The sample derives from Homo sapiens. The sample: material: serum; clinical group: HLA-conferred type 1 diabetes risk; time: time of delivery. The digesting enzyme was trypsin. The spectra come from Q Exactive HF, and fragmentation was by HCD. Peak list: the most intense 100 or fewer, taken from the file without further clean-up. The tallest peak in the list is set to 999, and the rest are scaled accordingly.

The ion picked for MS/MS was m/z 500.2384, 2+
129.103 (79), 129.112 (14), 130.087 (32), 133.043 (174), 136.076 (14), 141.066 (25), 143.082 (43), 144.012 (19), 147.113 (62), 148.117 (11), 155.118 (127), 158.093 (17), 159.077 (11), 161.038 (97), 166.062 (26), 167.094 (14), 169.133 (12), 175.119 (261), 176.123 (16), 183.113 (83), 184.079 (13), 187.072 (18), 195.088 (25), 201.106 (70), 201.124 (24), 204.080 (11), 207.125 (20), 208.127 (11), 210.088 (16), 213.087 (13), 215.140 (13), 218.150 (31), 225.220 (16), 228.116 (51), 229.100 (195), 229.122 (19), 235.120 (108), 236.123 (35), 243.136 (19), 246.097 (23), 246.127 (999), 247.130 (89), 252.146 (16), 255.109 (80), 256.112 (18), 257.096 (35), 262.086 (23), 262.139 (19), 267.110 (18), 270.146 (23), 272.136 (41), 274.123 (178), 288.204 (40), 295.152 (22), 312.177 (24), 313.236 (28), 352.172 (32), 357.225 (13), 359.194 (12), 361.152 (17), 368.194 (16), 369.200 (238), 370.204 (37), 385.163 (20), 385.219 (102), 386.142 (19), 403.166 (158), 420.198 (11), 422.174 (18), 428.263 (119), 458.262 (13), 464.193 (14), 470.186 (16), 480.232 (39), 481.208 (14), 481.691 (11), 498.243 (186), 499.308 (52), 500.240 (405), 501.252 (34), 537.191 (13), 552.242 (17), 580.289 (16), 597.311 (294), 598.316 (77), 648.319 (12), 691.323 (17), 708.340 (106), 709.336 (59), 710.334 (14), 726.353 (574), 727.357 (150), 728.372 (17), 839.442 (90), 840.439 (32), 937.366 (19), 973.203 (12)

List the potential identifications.
C(cam)LEVEGHR [0.99]

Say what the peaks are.
y1: 175.119
y2: 312.177
y3: 369.200
y4: 498.243
y5: 597.311
y6: 726.353
y7: 839.442
b2: 274.123
b3: 403.166
y1-17: 158.093
y2-17: 295.152
y3-17: 352.172
y4-18: 480.232
y5-17: 580.289
y6-18: 708.340
a1: 133.043
a2: 246.127
precursor^2: 500.240
int EG-28: 159.077
int GH-28: 167.094
int EG: 187.072
int GH: 195.088
int LE-28: 215.140
int LE: 243.136
imm R: 129.112
y1 iso1: 176.123
a2 iso1: 247.130
y3 iso1: 370.204
y5 iso1: 598.316
y6 iso1: 727.357
y7 iso1: 840.439

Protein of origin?
Coagulation factor XII (F12, P00748), residues 189 to 196.

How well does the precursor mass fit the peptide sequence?
The theoretical m/z is 500.2375, which gives an error of +1.9 ppm.